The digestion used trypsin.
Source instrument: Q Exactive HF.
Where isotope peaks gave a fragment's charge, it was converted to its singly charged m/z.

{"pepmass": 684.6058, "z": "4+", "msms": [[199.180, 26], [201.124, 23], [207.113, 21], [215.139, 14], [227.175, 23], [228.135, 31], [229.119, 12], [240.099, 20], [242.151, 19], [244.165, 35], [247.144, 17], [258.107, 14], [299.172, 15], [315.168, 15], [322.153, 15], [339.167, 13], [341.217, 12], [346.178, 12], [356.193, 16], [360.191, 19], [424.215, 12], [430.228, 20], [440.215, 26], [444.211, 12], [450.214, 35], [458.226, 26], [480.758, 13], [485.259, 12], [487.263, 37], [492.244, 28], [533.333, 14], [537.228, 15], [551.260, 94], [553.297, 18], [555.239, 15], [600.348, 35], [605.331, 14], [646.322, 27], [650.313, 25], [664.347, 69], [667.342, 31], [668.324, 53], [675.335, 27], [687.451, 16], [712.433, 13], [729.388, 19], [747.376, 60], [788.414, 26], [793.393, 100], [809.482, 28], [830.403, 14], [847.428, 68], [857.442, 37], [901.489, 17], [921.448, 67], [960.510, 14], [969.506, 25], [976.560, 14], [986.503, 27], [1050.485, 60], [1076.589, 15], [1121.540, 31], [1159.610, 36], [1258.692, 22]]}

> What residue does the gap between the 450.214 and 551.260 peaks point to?
The difference is 101.046, which corresponds to threonine (T), residue mass 101.048.

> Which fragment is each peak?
{"QAV internal": 299.172, "INS internal": 315.168, "y2": 322.153, "b3-H2O": 346.178, "QLN internal": 356.193, "NSLE internal": 444.211, "y3": 450.214, "SLEQ internal": 458.226, "y4-CH4SO": 487.263, "b4": 492.244, "y4": 551.260, "y5-CH4SO": 600.348, "b5": 605.331, "y5-H2O": 646.322, "y5": 664.347, "y6-CH4SO": 729.388, "y6": 793.393, "b7-NH3": 830.403, "b7": 847.428, "y7-CH4SO": 857.442, "y7": 921.448, "b8": 960.510, "y8": 1050.485, "b10": 1159.610, "b11": 1258.692}

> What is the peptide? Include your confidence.
YSIQLNQLQAVINSLEQELTQM[Oxidation]R
How sure: 99%

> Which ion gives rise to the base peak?
The signal at m/z 793.393 corresponds to y6, namely the last 6 residues (ELTQMR), charge 1+.

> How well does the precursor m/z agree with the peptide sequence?
From the calculated m/z, 684.6063, an error of -0.7 ppm follows.

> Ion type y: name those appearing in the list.
y2, y3, y4, y5, y6, y7 and y8.